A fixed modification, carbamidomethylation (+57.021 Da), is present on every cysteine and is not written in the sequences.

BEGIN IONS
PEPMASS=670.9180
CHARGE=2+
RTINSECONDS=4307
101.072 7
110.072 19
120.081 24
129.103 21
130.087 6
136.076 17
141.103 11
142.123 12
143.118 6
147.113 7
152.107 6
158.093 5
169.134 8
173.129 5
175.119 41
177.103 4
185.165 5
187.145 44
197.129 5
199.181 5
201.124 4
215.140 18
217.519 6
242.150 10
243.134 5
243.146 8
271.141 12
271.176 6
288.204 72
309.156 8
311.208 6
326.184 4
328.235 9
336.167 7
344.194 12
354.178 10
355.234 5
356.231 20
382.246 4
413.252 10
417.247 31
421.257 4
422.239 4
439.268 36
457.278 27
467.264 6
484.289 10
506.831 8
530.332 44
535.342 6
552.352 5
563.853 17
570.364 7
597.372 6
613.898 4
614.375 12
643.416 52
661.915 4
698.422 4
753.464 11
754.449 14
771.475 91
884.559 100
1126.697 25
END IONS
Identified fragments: 101.07: imm(Q); 158.09: y1-17; 175.12: y1; 187.15: a2; 197.13: b2-18; 215.14: b2; 242.15: internal LQ; 243.13: internal LE; 271.18: y2-17; 288.20: y2; 326.18: internal TK[GG]-18; 328.24: internal K[GG]L-28; 344.19: internal TK[GG]; 355.23: internal LQI; 356.23: internal K[GG]L; 417.25: y3; 439.27: b3-18; 457.28: b3; 484.29: internal K[GG]LQ; 530.33: y4; 552.35: b4-18; 563.85: y8(2+); 570.36: b4; 597.37: internal K[GG]LQI; 614.38: y9(2+); 643.42: y5; 661.92: prec-18(2+); 698.42: b5; 753.46: y6-18; 754.45: y6-17; 771.48: y6; 884.56: y7; 1126.70: y8
Proposed peptide: LTK[GG]LQILELR
Confidence: very high, 99%
Theoretical neutral mass: 1339.8187 Da
Share of listed intensity explained: 74%
Bond coverage: 9 of 9
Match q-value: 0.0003
Protein: Erbin (ERBIN, Q96RT1)
Taxon: Homo sapiens
Observed mass: 1339.821 Da

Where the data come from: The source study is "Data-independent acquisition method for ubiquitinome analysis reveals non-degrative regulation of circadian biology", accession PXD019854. The sample originates from Homo sapiens. Recorded for this sample: strain: U2OS; material: cells; treatment: MG132 (proteasome inhibitor); dose: 10 µM; time: 4 h; medium: DMEM with 10% fetal bovine serum; extract: diGly (K-ε-GG) antibody enrichment; fraction: pool P2. The proteins had been digested by trypsin. Note that the data were acquired on Q Exactive with HCD fragmentation.